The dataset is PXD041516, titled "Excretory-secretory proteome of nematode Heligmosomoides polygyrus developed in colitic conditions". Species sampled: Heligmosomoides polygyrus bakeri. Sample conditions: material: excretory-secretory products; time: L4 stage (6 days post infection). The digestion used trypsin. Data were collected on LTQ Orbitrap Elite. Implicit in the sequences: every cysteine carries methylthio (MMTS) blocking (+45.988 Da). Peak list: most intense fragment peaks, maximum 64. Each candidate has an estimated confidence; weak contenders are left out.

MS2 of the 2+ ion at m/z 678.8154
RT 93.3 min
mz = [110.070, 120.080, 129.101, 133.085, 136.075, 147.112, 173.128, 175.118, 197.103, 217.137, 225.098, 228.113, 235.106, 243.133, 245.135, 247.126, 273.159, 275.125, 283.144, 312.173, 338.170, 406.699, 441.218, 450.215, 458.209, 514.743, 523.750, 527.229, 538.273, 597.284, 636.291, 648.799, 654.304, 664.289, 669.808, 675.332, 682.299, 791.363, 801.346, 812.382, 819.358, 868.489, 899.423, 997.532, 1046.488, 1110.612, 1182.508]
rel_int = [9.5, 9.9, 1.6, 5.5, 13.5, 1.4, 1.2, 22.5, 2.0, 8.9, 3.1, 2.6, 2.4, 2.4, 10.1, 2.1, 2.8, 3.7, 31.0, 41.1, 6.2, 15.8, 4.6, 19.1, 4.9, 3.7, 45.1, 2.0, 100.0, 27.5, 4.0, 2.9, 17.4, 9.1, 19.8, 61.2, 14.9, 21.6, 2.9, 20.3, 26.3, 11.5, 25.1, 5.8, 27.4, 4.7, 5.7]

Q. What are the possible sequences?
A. YFFSHHPEHR
Reliability: near certain
Close rivals: none

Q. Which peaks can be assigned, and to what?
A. {"110.070": "Imm-H", "120.080": "Imm-F", "136.075": "Imm-Y", "175.118": "y1", "197.103": "int(SH-CO)", "225.098": "int(SH)", "235.106": "int(FS)", "275.125": "int(HH)", "283.144": "a2", "338.170": "y5²⁺", "406.699": "y6²⁺", "441.218": "y3", "450.215": "y7²⁺", "458.209": "b3", "514.743": "y8-H2O²⁺", "523.750": "y8²⁺", "527.229": "b4-H2O", "538.273": "y4", "597.284": "y9²⁺", "654.304": "a5", "664.289": "b5-H2O", "669.808": "parent-H2O²⁺", "675.332": "y5", "682.299": "b5", "791.363": "a6", "801.346": "b6-H2O", "819.358": "b6", "899.423": "y7", "1046.488": "y8", "1182.508": "b9"}

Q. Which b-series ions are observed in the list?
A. b3, b5, b6 and b9.